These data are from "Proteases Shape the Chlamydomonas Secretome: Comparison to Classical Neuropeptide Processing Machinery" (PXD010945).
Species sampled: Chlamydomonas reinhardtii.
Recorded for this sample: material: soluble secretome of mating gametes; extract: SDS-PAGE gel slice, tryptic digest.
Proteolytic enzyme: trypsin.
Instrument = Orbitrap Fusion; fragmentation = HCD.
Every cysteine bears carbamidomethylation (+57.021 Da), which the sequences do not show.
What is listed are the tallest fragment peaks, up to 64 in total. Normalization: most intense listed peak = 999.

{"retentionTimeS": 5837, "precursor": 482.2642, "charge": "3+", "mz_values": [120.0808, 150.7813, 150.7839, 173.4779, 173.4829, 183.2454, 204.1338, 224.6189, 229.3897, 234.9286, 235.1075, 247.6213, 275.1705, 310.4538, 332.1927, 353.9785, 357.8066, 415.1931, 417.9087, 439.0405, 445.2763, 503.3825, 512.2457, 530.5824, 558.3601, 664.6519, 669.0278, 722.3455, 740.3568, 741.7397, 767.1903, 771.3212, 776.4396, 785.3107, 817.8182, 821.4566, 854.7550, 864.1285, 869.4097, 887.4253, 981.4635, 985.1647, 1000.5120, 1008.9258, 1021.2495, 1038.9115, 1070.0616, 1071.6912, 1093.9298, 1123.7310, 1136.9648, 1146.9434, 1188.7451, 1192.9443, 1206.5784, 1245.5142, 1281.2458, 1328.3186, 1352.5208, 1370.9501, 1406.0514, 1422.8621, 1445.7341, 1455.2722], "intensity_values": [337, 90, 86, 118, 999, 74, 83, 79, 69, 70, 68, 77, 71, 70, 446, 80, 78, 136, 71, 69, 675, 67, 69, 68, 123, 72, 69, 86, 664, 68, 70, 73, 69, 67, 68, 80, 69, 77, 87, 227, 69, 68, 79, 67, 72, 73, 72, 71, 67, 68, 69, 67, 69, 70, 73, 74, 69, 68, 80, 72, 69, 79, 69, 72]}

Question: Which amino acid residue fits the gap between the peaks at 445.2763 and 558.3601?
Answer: The separation is 113.0838, consistent with leucine or isoleucine (L/I) at residue mass 113.0841.

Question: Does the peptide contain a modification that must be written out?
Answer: No modifications to list.

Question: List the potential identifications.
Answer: EREPLDFIIGAGK, 0.99

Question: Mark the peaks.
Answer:
| m/z | ion |
|---|---|
| 120.08 | imm F |
| 204.13 | y2 |
| 247.62 | b4-H2O 2+ |
| 275.17 | y3 |
| 332.19 | y4 |
| 415.19 | b3 |
| 445.28 | y5 |
| 512.25 | b4 |
| 558.36 | y6 |
| 722.35 | b6-H2O |
| 740.36 | b6 |
| 869.41 | b7-H2O |
| 887.43 | b7 |
| 1000.51 | b8 |

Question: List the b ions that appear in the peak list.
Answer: b3, b4, b6, b7 and b8.

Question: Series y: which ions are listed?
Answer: y2, y3, y4, y5 and y6.

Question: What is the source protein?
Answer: peptidylprolyl isomerase (CHLRE_01g012150v5, A0A2K3E5I4), residues 58 to 70.